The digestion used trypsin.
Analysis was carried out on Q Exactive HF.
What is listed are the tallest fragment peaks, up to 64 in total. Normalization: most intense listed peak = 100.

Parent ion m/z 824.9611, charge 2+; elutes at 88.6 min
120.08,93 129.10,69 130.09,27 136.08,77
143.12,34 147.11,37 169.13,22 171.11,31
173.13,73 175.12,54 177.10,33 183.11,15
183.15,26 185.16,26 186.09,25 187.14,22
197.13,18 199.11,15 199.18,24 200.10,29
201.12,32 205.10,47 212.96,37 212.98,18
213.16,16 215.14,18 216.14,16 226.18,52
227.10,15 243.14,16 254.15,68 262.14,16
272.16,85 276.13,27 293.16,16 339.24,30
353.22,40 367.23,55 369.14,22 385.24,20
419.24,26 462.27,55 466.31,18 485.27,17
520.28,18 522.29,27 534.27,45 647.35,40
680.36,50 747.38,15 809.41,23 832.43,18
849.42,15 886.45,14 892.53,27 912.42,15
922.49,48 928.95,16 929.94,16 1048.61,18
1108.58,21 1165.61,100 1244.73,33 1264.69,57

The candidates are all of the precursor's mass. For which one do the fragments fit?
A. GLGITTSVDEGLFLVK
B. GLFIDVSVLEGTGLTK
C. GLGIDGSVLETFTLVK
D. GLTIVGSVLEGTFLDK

Result: D, GLTIVGSVLEGTFLDK. Matched b and y ion counts: 2 for A, 2 for B, 2 for C and 12 for D.

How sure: 99%
Fragment matches: 120.08 -> immonium F | 129.10 -> y1-H2O | 130.09 -> y1-NH3 | 143.12 -> a2 | 147.11 -> y1 | 171.11 -> b2 | 254.15 -> b3-H2O | 262.14 -> y2 | 272.16 -> b3 | 367.23 -> b4-H2O | 385.24 -> b4 | 466.31 -> b5-H2O | 522.29 -> y4 | 680.36 -> y6 | 809.41 -> y7 | 922.49 -> y8 | 1108.58 -> y10 | 1165.61 -> y11 | 1264.69 -> y12